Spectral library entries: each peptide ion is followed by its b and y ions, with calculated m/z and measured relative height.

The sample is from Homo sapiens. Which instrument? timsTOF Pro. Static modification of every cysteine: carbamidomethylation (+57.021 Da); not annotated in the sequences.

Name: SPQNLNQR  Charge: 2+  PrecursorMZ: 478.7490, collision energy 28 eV
303.178 737 y2
417.220 999 y3
427.194 788 b4
530.305 461 y4
644.347 608 y5
654.321 141 b6
772.406 589 y6
869.459 493 y7

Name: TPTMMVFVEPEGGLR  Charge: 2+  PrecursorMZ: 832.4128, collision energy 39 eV
288.203 587 y2
300.155 999 b3
431.196 231 b4
531.289 467 y5
562.236 476 b5
628.341 338 y6
661.305 666 b6
757.384 324 y7
808.373 518 b7
856.452 518 y8
907.442 46 b8
1003.521 342 y9
1102.589 213 y10
1233.630 291 y11
1465.718 532 y13

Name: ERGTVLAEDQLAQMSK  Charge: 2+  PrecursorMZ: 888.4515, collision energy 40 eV
365.185 759 y3
493.244 619 y4
564.281 539 y5
656.373 190 b6
677.365 789 y6
805.424 440 y7
920.451 799 y8
1049.493 739 y9
1120.530 460 y10
1233.614 999 y11
1332.683 789 y12

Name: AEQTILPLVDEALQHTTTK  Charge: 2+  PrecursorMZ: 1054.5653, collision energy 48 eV
430.193 906 b4
543.277 958 b5
587.315 391 y5
656.361 762 b6
715.373 546 y6
828.457 803 y7
1028.537 927 y9
1242.632 494 y11
1452.769 422 y13
1565.853 999 y14

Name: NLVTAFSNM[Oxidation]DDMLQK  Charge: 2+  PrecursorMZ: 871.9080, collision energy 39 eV
228.134 809 b2
327.203 999 b3
388.255 141 y3
499.287 978 b5
634.323 183 y5
646.356 549 b6
749.350 900 y6
896.385 338 y7
1097.460 711 y9
1244.529 352 y10
1315.566 281 y11
1355.561 915 b12
1416.613 253 y12

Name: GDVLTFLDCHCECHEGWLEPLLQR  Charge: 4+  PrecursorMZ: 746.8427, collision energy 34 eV
272.124 765 b3
303.178 687 y2
385.208 546 b4
416.262 507 y3
486.256 437 b5
529.346 359 y4
620.838 890 y10++
626.398 671 y5
689.367 702 y11++
755.441 507 y6
868.525 343 y7
1054.604 687 y8
1058.919 773 b17++
1062.464 999 y16++
1111.626 812 y9
1119.978 640 y17++
1176.520 578 y18++
1179.982 570 b19++
1300.578 320 y20++

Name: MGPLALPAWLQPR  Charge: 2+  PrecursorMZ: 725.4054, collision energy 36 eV
400.230 209 y3
470.243 908 b5
583.327 409 b6
770.431 599 y6
867.484 999 y7
980.568 726 y8
1051.605 881 y9
1178.639 608 b11
1318.763 390 y12